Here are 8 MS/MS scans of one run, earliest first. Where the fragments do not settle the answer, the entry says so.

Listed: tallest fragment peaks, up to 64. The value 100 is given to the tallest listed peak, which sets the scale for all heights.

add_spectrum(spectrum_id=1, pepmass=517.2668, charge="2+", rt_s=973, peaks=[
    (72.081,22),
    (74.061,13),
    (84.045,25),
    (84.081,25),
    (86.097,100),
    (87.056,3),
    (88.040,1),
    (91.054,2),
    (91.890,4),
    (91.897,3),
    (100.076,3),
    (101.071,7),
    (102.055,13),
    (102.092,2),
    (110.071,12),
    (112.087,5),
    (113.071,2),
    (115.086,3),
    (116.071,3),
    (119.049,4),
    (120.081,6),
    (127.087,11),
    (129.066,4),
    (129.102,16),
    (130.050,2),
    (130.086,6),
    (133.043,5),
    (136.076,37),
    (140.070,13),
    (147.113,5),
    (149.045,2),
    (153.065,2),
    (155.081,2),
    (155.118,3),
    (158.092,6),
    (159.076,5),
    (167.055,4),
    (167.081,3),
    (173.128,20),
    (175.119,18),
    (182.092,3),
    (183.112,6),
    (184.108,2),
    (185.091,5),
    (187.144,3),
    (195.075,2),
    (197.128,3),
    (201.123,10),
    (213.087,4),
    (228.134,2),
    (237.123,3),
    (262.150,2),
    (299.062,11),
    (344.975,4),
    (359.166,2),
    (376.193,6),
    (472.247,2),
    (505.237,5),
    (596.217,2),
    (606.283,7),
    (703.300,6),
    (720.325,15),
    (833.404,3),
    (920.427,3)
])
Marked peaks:
- 74.06: imm T
- 86.10: imm L/I
- 87.06: imm N
- 112.09: imm R-NH3
- 158.09: y(1)-NH3
- 173.13: a(2)
- 175.12: y(1)
- 183.11: b(2)-H2O
- 201.12: b(2)
- 262.15: y(2)
- 359.17: y(3)-NH3
- 376.19: y(3)
- 505.24: y(4)
- 606.28: y(5)
- 703.30: y(6)-NH3
- 720.33: y(6)
- 833.40: y(7)
Candidates: {"LSINTQ(deam)NSR": 0.99}

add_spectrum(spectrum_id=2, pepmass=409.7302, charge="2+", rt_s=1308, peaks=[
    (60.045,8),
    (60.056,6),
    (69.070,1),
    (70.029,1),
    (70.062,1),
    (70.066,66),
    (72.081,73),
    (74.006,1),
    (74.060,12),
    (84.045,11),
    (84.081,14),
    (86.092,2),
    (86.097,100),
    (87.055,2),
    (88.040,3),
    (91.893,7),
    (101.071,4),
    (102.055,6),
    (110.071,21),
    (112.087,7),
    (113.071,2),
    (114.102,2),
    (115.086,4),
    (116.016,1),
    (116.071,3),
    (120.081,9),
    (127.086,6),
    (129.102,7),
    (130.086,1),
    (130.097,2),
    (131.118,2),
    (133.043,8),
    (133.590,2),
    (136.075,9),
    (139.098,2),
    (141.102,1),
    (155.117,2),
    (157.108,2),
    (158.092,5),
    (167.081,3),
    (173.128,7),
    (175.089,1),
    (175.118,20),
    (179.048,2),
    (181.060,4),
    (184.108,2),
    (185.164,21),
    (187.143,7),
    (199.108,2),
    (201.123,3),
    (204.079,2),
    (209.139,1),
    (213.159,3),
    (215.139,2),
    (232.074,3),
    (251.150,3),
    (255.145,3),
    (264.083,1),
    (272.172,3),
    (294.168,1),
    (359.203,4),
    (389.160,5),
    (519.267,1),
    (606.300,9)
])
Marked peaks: no ion series assigned
Candidates: unassigned

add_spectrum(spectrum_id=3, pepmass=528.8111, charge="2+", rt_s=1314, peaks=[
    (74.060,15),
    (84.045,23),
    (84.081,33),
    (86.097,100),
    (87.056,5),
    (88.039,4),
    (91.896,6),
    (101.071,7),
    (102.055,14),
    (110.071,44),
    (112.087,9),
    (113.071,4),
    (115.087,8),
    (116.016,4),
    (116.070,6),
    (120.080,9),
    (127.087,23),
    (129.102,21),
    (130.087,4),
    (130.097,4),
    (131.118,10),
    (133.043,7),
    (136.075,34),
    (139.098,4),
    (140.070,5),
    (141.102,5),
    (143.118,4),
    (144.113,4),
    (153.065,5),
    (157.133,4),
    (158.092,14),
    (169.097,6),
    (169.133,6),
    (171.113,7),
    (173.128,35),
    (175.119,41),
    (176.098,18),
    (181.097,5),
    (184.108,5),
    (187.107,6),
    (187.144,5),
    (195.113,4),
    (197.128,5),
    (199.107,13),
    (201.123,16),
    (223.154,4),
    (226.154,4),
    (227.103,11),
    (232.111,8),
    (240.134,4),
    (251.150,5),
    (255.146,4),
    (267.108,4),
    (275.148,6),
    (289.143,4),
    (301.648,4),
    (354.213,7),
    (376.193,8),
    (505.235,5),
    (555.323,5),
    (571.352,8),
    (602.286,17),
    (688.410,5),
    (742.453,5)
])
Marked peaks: no ion series assigned
Candidates: no peptide assigned

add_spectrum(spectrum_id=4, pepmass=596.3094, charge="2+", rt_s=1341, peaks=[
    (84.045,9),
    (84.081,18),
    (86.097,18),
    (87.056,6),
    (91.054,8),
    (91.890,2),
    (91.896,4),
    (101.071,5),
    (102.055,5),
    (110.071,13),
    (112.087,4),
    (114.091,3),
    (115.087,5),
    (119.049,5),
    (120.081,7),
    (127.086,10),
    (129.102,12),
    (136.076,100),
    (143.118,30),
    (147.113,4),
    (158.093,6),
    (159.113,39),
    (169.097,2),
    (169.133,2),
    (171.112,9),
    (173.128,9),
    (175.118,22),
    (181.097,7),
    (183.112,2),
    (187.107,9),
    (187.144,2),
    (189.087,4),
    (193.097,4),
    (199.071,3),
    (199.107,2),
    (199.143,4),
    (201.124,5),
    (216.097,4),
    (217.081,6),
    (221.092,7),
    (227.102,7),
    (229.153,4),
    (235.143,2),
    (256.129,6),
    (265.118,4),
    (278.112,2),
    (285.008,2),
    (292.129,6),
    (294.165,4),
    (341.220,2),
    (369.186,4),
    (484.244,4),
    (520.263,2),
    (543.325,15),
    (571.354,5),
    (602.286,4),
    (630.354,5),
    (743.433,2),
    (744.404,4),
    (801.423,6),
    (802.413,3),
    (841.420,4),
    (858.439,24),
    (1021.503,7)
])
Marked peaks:
- 86.10: imm L/I
- 87.06: imm N
- 112.09: imm R-NH3
- 136.08: imm Y
- 143.12: a(2)
- 158.09: y(1)-NH3
- 171.11: b(2)
- 175.12: y(1)
- 193.10: int YG-CO
- 221.09: int YG
- 256.13: int PSA
- 278.11: int YGG
- 543.33: y(5)
- 630.35: y(6)
- 744.40: y(7)
- 801.42: y(8)
- 841.42: y(9)-NH3
- 858.44: y(9)
- 1021.50: y(10)
Candidates: {"AVYGGNSPSALR": 0.99}

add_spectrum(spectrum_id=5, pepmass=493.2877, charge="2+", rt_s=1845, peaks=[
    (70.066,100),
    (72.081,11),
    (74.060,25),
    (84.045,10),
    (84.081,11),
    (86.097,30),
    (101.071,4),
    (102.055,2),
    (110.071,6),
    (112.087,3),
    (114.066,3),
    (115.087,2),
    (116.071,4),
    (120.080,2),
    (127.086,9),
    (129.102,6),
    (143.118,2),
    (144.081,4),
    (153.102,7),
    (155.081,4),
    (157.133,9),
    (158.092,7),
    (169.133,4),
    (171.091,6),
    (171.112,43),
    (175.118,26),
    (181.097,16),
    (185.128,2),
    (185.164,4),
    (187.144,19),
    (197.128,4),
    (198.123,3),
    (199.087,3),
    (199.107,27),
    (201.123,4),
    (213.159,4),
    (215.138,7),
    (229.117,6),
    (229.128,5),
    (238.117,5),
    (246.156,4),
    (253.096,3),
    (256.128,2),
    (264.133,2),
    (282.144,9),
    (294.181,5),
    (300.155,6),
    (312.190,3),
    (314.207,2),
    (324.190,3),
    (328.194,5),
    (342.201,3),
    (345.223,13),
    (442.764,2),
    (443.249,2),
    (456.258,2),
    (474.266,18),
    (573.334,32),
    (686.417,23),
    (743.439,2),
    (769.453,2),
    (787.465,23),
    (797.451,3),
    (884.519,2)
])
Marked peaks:
- 70.07: imm P
- 72.08: imm V
- 74.06: a(1)
- 84.05: imm E-H2O
- 86.10: imm L/I
- 102.06: imm E
- 112.09: imm R-NH3
- 158.09: y(1)-NH3
- 171.11: a(2)
- 175.12: y(1)
- 181.10: b(2)-H2O
- 185.16: int LV-CO
- 187.14: int TL-CO
- 197.13: int TL-H2O
- 199.11: b(2)
- 201.12: int VE-CO
- 213.16: int LV
- 215.14: int TL
- 229.12: int VE
- 229.13: y(2)-NH3
- 246.16: y(2)
- 282.14: b(3)-H2O
- 294.18: int PTL-H2O
- 300.16: b(3)
- 312.19: int PTL
- 314.21: int TLV
- 324.19: int LVE-H2O
- 328.19: y(3)-NH3
- 342.20: int LVE
- 345.22: y(3)
- 442.76: y(8)++
- 443.25: int TLVE
- 456.26: y(4)-H2O
- 474.27: y(4)
- 573.33: y(5)
- 686.42: y(6)
- 769.45: y(7)-H2O
- 787.47: y(7)
- 884.52: y(8)
Candidates: {"TPTLVEVAR": 0.99}

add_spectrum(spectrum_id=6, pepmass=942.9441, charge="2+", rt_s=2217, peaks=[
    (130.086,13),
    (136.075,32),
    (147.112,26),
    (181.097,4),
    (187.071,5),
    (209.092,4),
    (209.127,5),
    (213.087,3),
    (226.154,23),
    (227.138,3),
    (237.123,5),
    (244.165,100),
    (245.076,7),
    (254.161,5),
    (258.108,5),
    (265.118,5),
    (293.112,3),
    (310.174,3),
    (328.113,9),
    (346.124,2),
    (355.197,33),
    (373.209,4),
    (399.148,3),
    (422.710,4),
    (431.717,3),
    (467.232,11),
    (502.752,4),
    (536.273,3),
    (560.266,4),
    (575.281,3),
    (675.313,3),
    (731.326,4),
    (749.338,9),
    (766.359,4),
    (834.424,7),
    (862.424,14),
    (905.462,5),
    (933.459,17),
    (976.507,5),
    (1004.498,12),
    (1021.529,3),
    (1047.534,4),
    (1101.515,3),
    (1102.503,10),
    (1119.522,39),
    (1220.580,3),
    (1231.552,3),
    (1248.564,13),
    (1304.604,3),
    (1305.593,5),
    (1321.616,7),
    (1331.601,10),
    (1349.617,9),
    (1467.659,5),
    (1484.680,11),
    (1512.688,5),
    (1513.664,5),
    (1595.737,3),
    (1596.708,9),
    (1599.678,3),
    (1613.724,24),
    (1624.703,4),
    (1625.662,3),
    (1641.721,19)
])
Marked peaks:
- 130.09: y(1)-NH3
- 136.08: imm Y
- 147.11: y(1)
- 187.07: int AD
- 226.15: y(2)-H2O
- 227.14: y(2)-NH3
- 237.12: int TY-CO
- 244.17: y(2)
- 245.08: int DE
- 254.16: b(2)
- 258.11: int AAD
- 265.12: int TY
- 293.11: int YE
- 328.11: int DET-H2O
- 346.12: int DET
- 355.20: y(3)-H2O
- 373.21: y(3)
- 467.23: b(8)++
- 502.75: b(9)++
- 536.27: y(4)
- 560.27: b(10)++
- 575.28: b(4)
- 675.31: b(12)++
- 731.33: b(6)-H2O
- 749.34: b(6)
- 766.36: y(6)
- 834.42: a(7)
- 862.42: b(7)
- 905.46: a(8)
- 933.46: b(8)
- 976.51: a(9)
- 1004.50: b(9)
- 1101.52: b(10)-H2O
- 1102.50: b(10)-NH3
- 1119.52: b(10)
- 1231.55: b(11)-NH3
- 1248.56: b(11)
- 1321.62: a(12)
- 1331.60: b(12)-H2O
- 1349.62: b(12)
- 1484.68: a(13)
- 1512.69: b(13)
- 1613.72: y(14)-H2O
- 1624.70: b(14)-NH3
- 1641.72: b(14)
Candidates: {"RPC(pam)FSSLAADETYEPK": 0.70}

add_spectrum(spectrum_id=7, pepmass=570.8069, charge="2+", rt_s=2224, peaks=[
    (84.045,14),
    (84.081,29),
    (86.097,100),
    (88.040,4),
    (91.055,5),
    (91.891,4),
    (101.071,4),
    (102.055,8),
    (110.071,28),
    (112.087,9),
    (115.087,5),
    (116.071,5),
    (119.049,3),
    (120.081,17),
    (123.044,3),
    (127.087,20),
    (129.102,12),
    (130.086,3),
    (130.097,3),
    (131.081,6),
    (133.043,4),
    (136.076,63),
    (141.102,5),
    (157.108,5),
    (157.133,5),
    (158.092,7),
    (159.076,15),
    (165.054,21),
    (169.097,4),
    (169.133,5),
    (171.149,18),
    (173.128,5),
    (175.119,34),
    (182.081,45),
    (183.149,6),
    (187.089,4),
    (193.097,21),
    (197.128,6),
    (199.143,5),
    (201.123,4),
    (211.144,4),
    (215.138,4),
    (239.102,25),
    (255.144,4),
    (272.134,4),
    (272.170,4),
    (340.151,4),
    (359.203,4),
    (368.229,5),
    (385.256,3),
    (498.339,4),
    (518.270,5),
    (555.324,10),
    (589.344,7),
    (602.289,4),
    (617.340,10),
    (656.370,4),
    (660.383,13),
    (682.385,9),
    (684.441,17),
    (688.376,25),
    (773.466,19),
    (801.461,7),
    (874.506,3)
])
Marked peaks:
- 86.10: imm L/I
- 112.09: imm R-NH3
- 136.08: imm Y
- 182.08: y(1)
- 239.10: y(2)
- 340.15: y(3)
- 518.27: b(4)
- 589.34: a(5)
- 617.34: b(5)
- 660.38: a(6)
- 688.38: b(6)
- 773.47: a(7)
- 801.46: b(7)
Candidates: {"RPYTVAITGY": 0.99}

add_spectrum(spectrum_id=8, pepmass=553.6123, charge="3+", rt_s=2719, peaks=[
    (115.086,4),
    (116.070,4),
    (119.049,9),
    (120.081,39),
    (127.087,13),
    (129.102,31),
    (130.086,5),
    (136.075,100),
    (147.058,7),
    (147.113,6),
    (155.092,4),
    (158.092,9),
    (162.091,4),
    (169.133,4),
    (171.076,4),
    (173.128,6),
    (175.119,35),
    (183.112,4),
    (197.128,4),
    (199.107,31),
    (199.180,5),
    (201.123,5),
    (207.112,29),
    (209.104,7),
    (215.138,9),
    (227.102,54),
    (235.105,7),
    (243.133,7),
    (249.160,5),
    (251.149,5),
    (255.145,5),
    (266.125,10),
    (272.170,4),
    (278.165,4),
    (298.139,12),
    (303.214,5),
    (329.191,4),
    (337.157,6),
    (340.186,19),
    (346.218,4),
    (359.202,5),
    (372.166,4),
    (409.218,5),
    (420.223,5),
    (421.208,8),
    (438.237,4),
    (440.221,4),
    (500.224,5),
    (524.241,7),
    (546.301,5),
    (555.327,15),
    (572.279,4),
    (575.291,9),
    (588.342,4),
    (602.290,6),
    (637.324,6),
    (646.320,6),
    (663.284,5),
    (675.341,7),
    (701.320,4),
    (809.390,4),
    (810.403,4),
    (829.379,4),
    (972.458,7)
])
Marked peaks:
- 129.10: y(1)-H2O
- 130.09: y(1)-NH3
- 136.08: imm Y
- 147.11: y(1)
- 207.11: a(2)
- 235.11: b(2)
- 298.14: int APE
- 340.19: int PEL
- 372.17: int YAH
- 420.22: y(3)-H2O
- 421.21: y(3)-NH3
- 438.24: y(3)
- 500.22: int YAHQ
- 575.29: y(4)
- 602.29: b(10)-H2O++
- 646.32: y(5)
- 675.34: b(11)++
- 809.39: y(6)
- 972.46: y(7)
Candidates: {"YAPELLYYAHQYK": 0.98}

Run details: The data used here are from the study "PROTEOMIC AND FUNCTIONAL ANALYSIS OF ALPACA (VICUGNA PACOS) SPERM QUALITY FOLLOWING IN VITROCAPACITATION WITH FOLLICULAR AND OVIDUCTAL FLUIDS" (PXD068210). In terms of species, the sample is from Vicugna pacos. Fluids centrifuged and filtered; 20 µg protein run into 10% SDS-PAGE, Coomassie stained, lane excised, reduced, alkylated, trypsin in-gel digested, Zip-Tip C18 desalted; nanoLC (EASY-nLC 1000) on Q Exactive, data-dependent MS/MS. Conditions of this sample: material: follicular fluid; time: preovulatory (7-9 mm follicles). The sample was digested using trypsin. MS2 spectra: HCD, acquired on Q Exactive.